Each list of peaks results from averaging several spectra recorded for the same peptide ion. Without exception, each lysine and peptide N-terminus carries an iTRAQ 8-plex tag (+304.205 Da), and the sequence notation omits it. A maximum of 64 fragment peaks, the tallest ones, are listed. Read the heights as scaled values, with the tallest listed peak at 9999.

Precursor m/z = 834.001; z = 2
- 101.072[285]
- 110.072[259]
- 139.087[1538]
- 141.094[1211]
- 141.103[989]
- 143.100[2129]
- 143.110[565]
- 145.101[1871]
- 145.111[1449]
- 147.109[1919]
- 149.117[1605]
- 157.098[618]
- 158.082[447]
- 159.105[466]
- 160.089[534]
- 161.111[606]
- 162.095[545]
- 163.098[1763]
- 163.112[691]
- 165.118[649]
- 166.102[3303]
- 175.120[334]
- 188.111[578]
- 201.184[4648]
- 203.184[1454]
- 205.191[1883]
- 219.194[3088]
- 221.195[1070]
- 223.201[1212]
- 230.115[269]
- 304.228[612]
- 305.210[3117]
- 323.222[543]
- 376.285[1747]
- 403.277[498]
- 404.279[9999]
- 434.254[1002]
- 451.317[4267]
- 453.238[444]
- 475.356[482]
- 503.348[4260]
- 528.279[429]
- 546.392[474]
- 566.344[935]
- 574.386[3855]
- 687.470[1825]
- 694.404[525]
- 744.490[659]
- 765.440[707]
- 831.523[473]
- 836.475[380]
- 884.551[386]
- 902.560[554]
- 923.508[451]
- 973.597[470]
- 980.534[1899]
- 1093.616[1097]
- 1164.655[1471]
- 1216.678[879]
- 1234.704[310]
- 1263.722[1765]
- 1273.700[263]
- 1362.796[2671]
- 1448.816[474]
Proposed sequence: VVALGSAAQDK
Confidence: almost certain
Modifications: only the fixed ones | Matched intensity: 49% | Protein: Aldehyde reductase Ahr (ahr, P27250) | Protein positions: 69-79 | Residues whose order the peaks leave open: none
Peak labels:
101.072  immonium Q
230.115  internal SAA
305.210  tag ion
376.285  a1+
404.279  b1+
451.317  y1+
475.356  a2+
503.348  b2+
546.392  a3+
566.344  y2+
574.386  b3+
687.470  b4+
694.404  y3+
744.490  b5+
765.440  y4+
831.523  b6+
836.475  y5+
884.551  b7-H2O+
902.560  b7+
923.508  y6+
973.597  b8+
980.534  y7+
1093.616  y8+
1164.655  y9+
1216.678  b10+
1263.722  y10+

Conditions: In terms of species, the sample is from Escherichia coli. The experiment used HCD for fragmentation.